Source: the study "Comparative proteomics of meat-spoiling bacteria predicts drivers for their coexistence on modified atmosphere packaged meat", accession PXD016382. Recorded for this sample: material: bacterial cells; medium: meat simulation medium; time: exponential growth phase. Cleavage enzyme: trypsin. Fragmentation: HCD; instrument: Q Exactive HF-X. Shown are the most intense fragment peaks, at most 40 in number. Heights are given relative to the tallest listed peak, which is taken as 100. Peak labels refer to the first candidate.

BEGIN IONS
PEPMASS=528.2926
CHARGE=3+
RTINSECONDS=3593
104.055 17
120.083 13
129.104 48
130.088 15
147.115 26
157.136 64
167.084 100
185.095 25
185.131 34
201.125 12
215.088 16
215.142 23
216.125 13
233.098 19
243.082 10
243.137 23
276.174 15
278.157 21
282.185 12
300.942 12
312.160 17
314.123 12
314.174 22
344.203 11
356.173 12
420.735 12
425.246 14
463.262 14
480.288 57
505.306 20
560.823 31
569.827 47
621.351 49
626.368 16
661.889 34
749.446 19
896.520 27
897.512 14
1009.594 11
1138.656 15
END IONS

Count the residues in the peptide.
13 residues.

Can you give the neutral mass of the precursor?
It comes to 1581.856 Da, via (m/z − 1.00728) × 3.

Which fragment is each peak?
147.115: y1, 278.157: y2, 621.351: y5, 749.446: y6, 896.520: y7, 505.306: y8^2+, 1138.656: y9, 569.827: y9^2+, 626.368: y10^2+, 661.889: y11^2+, 129.104: y1-H2O, 130.088: y1-NH3, 560.823: y9-H2O^2+, 243.082: b2-H2O, 314.123: b3-H2O, 233.098: a2, 157.136: internal AI-CO, 185.131: internal AI, 215.142: internal IE-CO, 243.137: internal IE, 276.174: internal FK, 314.174: internal AIE, 344.203: internal PFV, 104.055: immonium M, 120.083: immonium F

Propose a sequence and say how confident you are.
EMAIELFKPFVMK [99%]